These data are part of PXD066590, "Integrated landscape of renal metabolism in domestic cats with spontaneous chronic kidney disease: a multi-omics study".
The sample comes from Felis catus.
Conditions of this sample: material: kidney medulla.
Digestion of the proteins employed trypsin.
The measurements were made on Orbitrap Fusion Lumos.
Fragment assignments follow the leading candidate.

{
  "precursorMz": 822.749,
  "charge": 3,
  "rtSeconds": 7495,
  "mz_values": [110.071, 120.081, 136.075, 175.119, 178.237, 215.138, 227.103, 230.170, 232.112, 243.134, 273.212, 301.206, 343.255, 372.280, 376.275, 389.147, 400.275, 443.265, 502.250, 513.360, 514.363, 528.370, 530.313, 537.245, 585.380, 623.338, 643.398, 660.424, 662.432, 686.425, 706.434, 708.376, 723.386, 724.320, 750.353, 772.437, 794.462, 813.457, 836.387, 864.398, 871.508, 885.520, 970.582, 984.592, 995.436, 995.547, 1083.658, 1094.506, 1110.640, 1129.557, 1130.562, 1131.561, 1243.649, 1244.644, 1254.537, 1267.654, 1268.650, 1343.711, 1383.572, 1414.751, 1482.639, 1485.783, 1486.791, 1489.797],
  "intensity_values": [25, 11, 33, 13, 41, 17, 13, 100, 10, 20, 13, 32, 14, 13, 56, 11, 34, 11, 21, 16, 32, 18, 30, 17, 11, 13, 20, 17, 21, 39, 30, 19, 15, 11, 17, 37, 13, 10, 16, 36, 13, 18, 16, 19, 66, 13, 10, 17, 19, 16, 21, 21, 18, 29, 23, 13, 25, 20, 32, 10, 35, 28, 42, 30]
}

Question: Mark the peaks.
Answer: 230.170 whole tag | 995.436 y8 | 772.437 b5 | 864.398 y7 | 1482.639 y12 | 1383.572 y11 | 530.313 internal DGK[TMT6plex] | 1254.537 y10 | 643.398 internal DGK[TMT6plex]L | 243.134 b2 | 984.592 b7 | 885.520 b6 | 528.370 internal GK[TMT6plex]L | 537.245 y4 | 215.138 a2 | 1094.506 y9 | 750.353 y6 | 175.119 y1 | 389.147 internal VEC[Carbamidomethyl] | 443.265 b6 2+ | 1083.658 b8

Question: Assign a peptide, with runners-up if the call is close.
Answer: LEDGK[TMT6plex]LVVEC[Carbamidomethyl]VMNNVTC[Carbamidomethyl]TR (confidence 99%)